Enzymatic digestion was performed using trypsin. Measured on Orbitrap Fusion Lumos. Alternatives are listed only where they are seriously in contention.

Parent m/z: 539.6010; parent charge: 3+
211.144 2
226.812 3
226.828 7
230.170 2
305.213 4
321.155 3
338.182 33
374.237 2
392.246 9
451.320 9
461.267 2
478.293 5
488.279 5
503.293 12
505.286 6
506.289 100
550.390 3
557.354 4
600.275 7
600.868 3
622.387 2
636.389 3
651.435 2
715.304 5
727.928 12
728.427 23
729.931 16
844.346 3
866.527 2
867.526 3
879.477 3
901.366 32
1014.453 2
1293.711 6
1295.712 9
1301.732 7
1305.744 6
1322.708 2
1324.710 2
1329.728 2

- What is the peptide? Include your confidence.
    (tmtpro)-SNPLGEDFDYR - 99%

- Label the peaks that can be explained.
  211.144 internal PL
305.213 cleaved tag
321.155 y2-NH3
338.182 y2
392.246 b1
478.293 a2
488.279 b2-H2O
506.289 b2
600.275 y4
715.304 y5
844.346 y6
901.366 y7
1014.453 y8

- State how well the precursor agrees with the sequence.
  That is an error of +0.5 ppm, since the calculated m/z is 539.6007.

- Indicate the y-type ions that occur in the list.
  y2, y4, y5, y6, y7 and y8.